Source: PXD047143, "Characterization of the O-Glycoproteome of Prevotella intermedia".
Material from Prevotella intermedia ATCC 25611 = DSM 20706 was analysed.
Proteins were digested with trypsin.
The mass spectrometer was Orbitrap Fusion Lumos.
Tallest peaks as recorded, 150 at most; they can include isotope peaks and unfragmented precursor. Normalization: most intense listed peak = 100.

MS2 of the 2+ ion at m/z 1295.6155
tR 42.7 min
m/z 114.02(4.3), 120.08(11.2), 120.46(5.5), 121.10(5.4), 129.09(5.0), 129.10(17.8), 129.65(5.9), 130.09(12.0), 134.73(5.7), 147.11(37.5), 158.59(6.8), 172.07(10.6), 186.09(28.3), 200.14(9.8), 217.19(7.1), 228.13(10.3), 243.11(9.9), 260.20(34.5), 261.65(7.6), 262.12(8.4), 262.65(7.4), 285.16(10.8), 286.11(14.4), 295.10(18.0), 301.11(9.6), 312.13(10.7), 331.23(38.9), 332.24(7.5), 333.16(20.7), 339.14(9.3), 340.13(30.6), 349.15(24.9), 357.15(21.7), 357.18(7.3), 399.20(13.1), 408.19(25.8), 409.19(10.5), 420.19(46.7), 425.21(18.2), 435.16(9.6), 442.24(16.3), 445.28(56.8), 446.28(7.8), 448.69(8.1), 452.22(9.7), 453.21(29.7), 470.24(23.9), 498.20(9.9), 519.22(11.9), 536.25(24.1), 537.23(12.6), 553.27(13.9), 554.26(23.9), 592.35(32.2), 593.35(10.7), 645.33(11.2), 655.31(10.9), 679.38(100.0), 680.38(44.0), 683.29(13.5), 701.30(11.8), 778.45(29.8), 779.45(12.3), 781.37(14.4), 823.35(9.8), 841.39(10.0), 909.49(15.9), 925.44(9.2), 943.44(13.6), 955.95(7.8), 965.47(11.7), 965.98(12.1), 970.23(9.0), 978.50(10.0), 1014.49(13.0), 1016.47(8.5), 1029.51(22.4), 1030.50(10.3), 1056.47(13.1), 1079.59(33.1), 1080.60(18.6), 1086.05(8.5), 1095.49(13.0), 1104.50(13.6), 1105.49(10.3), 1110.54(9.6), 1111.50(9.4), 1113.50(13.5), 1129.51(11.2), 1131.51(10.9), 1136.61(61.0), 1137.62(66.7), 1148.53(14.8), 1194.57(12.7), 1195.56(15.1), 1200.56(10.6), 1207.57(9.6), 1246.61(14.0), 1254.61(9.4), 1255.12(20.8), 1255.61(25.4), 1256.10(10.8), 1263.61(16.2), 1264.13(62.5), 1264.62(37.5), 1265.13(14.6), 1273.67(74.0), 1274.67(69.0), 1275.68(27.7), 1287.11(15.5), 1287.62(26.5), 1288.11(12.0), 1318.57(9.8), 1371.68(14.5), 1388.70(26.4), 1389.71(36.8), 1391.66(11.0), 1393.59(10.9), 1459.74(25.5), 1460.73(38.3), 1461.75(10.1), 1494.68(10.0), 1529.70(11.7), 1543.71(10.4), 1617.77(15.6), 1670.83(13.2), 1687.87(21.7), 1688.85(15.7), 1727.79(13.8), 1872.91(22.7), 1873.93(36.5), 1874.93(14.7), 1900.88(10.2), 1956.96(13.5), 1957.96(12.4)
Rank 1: ANGNLTM[Oxidation]GENLADHGGLMVSFNALK
Estimated confidence: 90%
Modifications: oxidation on M7; Molecular formula: C109H176N32O37S2; Monoisotopic mass: 2589.2316 Da; Precursor mass error: -5.8 ppm; Share of listed intensity explained: 63%; Cleavages seen: 18 of 24; Order not fixed by the main ion series: A1-N2, T6-M7, G8-L11, G16-L17
Interpreted peaks:
- 147.11: y1
- 260.20: y2
- 331.23: y3
- 445.28: y4
- 592.35: y5
- 679.38: y6
- 778.45: y7
- 909.49: y8
- 1079.59: y10
- 1136.61: y11
- 1273.67: y12
- 1388.70: y13
- 1459.74: y14
- 1872.91: y18
- 186.09: b2
- 243.11: b3
- 357.15: b4
- 470.24: b5
- 1131.51: b11
- 841.39: b17++
- 129.10: y1-H2O
- 130.09: y1-NH3
- 1371.68: y13-NH3
- 1194.57: y23-NH3++
- 339.14: b4-H2O
- 340.13: b4-NH3
- 452.22: b5-H2O
- 453.21: b5-NH3
- 553.27: b6-H2O
- 554.26: b6-NH3
- 701.30: b7-NH3
- 1113.50: b11-H2O
- 1617.77: b17-CH4SO
- 442.24: a5
- 1287.11: prec-NH3++
- 172.07: int NG
- 200.14: int NL-CO
- 228.13: int NL
- 262.12: int FN
- 285.16: int GNL
- 286.11: int NGN
- 301.11: int GEN
- 333.16: int FNA
- 349.15: int SFN
- 357.18: int ENL
- 399.20: int NGNL
- 420.19: int SFNA
- 435.16: int TM[Oxidation]GE
- 120.08: imm F
- 332.24: y3 isotope
- 446.28: y4 isotope
- 593.35: y5 isotope
- 680.38: y6 isotope
- 779.45: y7 isotope
- 1080.60: y10 isotope
- 1137.62: y11 isotope
- 1274.67: y12 isotope
- 1275.68: y12 2nd isotope
- 1287.62: prec-NH3++ isotope
- 1288.11: prec-NH3++ 2nd isotope
- 1389.71: y13 isotope
- 1460.73: y14 isotope
- 1873.93: y18 isotope
- 1874.93: y18 2nd isotope